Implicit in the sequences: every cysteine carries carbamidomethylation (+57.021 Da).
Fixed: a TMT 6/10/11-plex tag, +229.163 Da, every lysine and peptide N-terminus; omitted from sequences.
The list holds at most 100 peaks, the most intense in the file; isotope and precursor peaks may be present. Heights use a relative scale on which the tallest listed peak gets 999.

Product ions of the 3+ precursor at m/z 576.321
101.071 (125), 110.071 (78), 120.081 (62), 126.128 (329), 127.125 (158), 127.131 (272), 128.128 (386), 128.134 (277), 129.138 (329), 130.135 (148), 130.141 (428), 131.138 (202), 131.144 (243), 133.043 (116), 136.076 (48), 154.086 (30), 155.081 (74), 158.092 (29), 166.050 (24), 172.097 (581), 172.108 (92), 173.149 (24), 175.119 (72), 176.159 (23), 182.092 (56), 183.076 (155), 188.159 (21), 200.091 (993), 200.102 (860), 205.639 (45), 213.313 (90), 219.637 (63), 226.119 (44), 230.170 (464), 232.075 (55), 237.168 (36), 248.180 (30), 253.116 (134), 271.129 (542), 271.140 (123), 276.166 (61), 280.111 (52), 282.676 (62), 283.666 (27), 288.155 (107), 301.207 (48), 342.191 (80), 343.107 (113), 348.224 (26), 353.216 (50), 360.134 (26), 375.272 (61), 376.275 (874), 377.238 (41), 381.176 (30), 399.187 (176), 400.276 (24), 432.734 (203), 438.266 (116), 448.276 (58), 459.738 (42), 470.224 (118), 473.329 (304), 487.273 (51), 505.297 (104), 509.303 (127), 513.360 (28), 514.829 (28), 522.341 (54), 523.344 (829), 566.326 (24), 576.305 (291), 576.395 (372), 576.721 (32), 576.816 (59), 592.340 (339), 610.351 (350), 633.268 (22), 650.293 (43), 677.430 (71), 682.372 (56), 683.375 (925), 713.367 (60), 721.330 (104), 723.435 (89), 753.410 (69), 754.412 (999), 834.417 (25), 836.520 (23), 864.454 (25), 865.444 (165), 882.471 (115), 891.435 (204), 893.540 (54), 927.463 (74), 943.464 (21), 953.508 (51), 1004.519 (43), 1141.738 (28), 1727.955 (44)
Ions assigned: y1 at 175.12; y2 at 276.17; y5 at 650.29; y6 at 721.33; y7 at 834.42; y8 at 891.44; y9 at 1004.52; b1 at 301.21; b2 at 438.27; b2^2+ at 219.64; b3 at 509.30; b4 at 610.35; b5 at 723.44; b6 at 836.52; b7 at 893.54; y1-17 at 158.09; y5-17 at 633.27; b4-18 at 592.34; b5-18^2+ at 353.22; imm H at 110.07; whole tag at 230.17; reporter at 126.13; reporter at 127.13; reporter at 127.13; reporter at 128.13; reporter at 128.13; reporter at 129.14; reporter at 130.14; reporter at 130.14; reporter at 131.14; reporter at 131.14
Candidates: {"AHATLLGLANMETR": "probable, 90%"}
PTMs: only the fixed ones
Elemental formula: C71[13C]4H128N21[15N]O22S
Cleavages seen: 11 of 13
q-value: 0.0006
Protein: Nuclear pore complex protein Nup133 (NUP133, Q8WUM0)
Position in protein: 949-962
Organism: Homo sapiens
Observed mass: 1725.941 Da

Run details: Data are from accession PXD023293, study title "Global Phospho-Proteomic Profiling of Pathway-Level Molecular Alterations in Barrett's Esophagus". The sample comes from Homo sapiens. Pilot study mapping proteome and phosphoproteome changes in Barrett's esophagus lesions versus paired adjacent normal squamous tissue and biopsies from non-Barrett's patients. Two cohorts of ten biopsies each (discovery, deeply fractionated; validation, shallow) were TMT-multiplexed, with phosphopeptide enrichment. Sample conditions: material: esophageal biopsy; multiplexed: Barrett's esophagus, paired adjacent normal and non-Barrett's control biopsies. enzyme=trypsin. Spectra were acquired on Q Exactive HF-X. Where isotope peaks gave a fragment's charge, it was converted to its singly charged m/z.